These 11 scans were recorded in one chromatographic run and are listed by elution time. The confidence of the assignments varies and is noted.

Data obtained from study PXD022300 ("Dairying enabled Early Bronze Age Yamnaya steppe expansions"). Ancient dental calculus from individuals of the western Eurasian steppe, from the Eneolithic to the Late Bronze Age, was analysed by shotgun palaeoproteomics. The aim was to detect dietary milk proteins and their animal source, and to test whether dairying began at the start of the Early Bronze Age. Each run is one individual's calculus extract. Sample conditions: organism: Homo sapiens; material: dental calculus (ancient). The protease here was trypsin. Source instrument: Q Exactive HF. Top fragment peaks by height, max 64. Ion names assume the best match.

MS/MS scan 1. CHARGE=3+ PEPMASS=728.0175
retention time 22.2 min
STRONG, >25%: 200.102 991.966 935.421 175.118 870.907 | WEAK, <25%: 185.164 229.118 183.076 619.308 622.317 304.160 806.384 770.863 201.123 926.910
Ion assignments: y1 at 175.118; b2-NH3 at 183.076; b2 at 200.102; y2 at 304.160; y9²⁺ at 619.308; y12²⁺ at 770.863; y13²⁺ at 806.384; y14²⁺ at 870.907; y15-NH3²⁺ at 926.910; y15²⁺ at 935.421; y16²⁺ at 991.966
Ranked matches:
  AQIEEATSDYDREKLQ[Deamidated]ER (0.85)
Molecular formula: C90H144N26O37 | Monoisotopic mass: 2181.0186 Da | Bonds covered: 8 of 17 | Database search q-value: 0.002 | Order not fixed by the main ion series: A1-Q2, T7-D9, Y10-Q16

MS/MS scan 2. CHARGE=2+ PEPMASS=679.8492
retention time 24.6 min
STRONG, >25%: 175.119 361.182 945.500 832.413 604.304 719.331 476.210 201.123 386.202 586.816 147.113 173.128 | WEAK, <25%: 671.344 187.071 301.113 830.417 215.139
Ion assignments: y1 at 175.119; b2 at 187.071; b4 at 301.113; y3 at 361.182; y4 at 476.210; y11²⁺ at 586.816; y5 at 604.304; y6 at 719.331; y7 at 832.413; y8 at 945.500
Ranked matches:
  GEGGILLN[Deamidated]KDGER (0.99)
Molecular formula: C56H95N17O22 | Monoisotopic mass: 1357.6838 Da | Bonds covered: 9 of 12 | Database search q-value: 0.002 | Order not fixed by the main ion series: G1-E2, G11-E12

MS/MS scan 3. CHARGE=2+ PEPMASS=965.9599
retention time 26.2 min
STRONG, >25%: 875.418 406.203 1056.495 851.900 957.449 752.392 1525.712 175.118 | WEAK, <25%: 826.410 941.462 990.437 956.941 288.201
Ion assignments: y1 at 175.118; y7 at 875.418; b9 at 941.462; precursor-H2O²⁺ at 956.941; precursor-NH3²⁺ at 957.449; y8 at 990.437; b10 at 1056.495
Ranked matches:
  ADLIEVANDDATYTTYR (0.40)

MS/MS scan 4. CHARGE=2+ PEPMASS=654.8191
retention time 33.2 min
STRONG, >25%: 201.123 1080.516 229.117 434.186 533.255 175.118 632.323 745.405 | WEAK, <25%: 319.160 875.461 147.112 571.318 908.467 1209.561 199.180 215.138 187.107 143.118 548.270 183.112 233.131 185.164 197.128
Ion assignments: y1 at 147.112; a2 at 201.123; b2 at 229.117; y3 at 319.160; y4 at 434.186; y5 at 533.255; y6 at 632.323; y7 at 745.405; y8 at 908.467; y10 at 1080.516; y11 at 1209.561
Ranked matches:
  VEGDYLVVN[Deamidated]GDK (0.99)
Molecular formula: C57H89N13O22 | Monoisotopic mass: 1307.6245 Da | Bonds covered: 9 of 11 | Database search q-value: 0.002 | Order not fixed by the main ion series: G3-D4, G10-D11

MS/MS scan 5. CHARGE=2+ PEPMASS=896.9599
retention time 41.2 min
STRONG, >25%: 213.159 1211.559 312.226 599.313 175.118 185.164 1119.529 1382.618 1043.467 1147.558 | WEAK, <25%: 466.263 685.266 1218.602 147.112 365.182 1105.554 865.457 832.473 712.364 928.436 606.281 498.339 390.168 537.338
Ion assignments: y1 at 147.112; a2 at 185.164; b2 at 213.159; b3 at 312.226; y3 at 365.182; y11²⁺ at 606.281; y6 at 712.364; y8 at 928.436; y9 at 1043.467; y11-CH4SO at 1147.558; y11 at 1211.559; y13 at 1382.618
Ranked matches:
  VLVVGNPAN[Deamidated]TN[Deamidated]AYIAM[Oxidation]K (0.99)
Molecular formula: C79H129N19O26S | Monoisotopic mass: 1791.9077 Da | Bonds covered: 9 of 16 | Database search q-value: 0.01 | Order not fixed by the main ion series: V1-L2, G5-N6, P7-A8, T10-N11, A12-I14, A15-M16

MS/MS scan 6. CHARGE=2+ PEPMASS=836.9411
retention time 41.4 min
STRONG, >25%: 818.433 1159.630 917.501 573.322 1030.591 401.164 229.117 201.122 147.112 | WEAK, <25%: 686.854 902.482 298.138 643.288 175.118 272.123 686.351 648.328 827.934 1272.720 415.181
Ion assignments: y1 at 147.112; b3 at 272.123; b4 at 401.164; int. GDEI at 415.181; b6 at 643.288; y5 at 648.328; y7 at 818.433; precursor-H2O²⁺ at 827.934; y8 at 917.501; y9 at 1030.591; y10 at 1159.630; y11 at 1272.720
Ranked matches:
  VGDEIEIVGIRDTQ[Deamidated]K (0.95)
Molecular formula: C71H121N19O27 | Monoisotopic mass: 1671.8679 Da | Bonds covered: 8 of 14 | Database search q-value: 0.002 | Order not fixed by the main ion series: V1-D3, G9-I10, R11-Q14

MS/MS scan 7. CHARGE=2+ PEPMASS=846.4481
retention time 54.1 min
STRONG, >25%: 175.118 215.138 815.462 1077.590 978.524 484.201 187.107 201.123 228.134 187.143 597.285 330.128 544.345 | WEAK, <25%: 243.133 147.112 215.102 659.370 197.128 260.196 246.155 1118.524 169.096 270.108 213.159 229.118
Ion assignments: y1 at 147.112; a2 at 187.107; int. TI-CO at 187.143; int. TI-H2O at 197.128; int. IV at 213.159; b2 at 215.102; int. TI at 215.138; y2 at 260.196; b3 at 330.128; b5-H2O at 484.201; y5 at 544.345; b6-H2O at 597.285; y6 at 659.370; y8 at 815.462; y9 at 978.524; y10 at 1077.590
Ranked matches:
  DVDATIVYGVN[Deamidated]QGVLK (0.98)
Molecular formula: C75H122N18O26 | Monoisotopic mass: 1690.8778 Da | Bonds covered: 9 of 15 | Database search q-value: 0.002 | Order not fixed by the main ion series: D1-V2, A4-I6, G9-V10, Q12-V14

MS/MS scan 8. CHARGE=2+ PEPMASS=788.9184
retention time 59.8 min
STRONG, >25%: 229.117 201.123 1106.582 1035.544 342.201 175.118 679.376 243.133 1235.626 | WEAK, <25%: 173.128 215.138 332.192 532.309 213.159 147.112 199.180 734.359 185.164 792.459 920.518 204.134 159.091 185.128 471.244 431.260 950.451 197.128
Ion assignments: y1 at 147.112; int. AI at 185.128; a2 at 201.123; y2 at 204.134; int. LE-CO at 215.138; b2 at 229.117; int. LE at 243.133; y3 at 332.192; b3 at 342.201; y4 at 431.260; b4 at 471.244; y5 at 532.309; y6 at 679.376; y7 at 792.459; y9 at 920.518; y10 at 1035.544; y11 at 1106.582; y12 at 1235.626
Ranked matches:
  DLLEAN[Deamidated]GAIFTVQGK (0.99)
Molecular formula: C70H113N17O24 | Monoisotopic mass: 1575.8144 Da | Bonds covered: 12 of 14 | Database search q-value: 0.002 | Order not fixed by the main ion series: D1-L2, G7-A8

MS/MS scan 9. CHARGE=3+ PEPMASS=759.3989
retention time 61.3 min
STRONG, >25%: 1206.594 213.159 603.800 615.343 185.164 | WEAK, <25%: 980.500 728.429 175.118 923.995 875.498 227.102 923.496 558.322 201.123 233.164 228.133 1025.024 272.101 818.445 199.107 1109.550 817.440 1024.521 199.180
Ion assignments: b3 at 228.133; y6 at 558.322; y7 at 615.343; y8 at 728.429; y16²⁺ at 817.440; y9 at 875.498; y18²⁺ at 923.496; y18²⁺ isotope at 923.995; y20²⁺ at 1024.521; y20²⁺ isotope at 1025.024
Ranked matches:
  AGVSDPDRPTGSFLFLGPTGVGK selected as M+1 (0.90)
Molecular formula: C102H159N27O32 | Monoisotopic mass: 2274.1644 Da | Bonds covered: 7 of 22 | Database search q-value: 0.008 | Order not fixed by the main ion series: A1-V3, S4-D5, P6-D7, R8-L14, P18-K23

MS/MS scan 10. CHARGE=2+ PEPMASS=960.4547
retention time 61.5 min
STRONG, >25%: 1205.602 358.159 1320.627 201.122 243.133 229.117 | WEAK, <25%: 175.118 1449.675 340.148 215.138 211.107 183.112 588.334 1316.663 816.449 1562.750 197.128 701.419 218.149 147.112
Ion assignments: y1 at 147.112; a2 at 201.122; b2-H2O at 211.107; int. EL-CO at 215.138; y2 at 218.149; b2 at 229.117; int. EL at 243.133; b3-H2O at 340.148; b3 at 358.159; y6 at 588.334; y7 at 701.419; y8 at 816.449; y11 at 1205.602; y12 at 1320.627; y13 at 1449.675; y14 at 1562.750
Ranked matches:
  EVELEDPYEDLGAQ[Deamidated]LAK (0.95)
Molecular formula: C84H130N18O33 | Monoisotopic mass: 1918.9048 Da | Bonds covered: 10 of 16 | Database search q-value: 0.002 | Order not fixed by the main ion series: E1-V2, P7-E9, G12-L15

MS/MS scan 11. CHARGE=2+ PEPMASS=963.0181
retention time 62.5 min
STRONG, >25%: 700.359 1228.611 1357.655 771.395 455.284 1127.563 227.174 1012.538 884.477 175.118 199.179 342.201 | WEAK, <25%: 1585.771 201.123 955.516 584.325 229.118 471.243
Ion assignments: y1 at 175.118; a2 at 199.179; int. ID-CO at 201.123; b2 at 227.174; int. ID at 229.118; int. LID at 342.201; b4 at 455.284; int. IDIE at 471.243; y6 at 700.359; y7 at 771.395; y8 at 884.477; y9 at 955.516; y10 at 1012.538; y11 at 1127.563; y12 at 1228.611; y13 at 1357.655; y15 at 1585.771
Ranked matches:
  LLIDIETN[Deamidated]GAIAPEEAVR (0.99)
Molecular formula: C84H141N21O30 | Monoisotopic mass: 1924.0153 Da | Bonds covered: 12 of 17 | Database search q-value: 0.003 | Order not fixed by the main ion series: P13-V17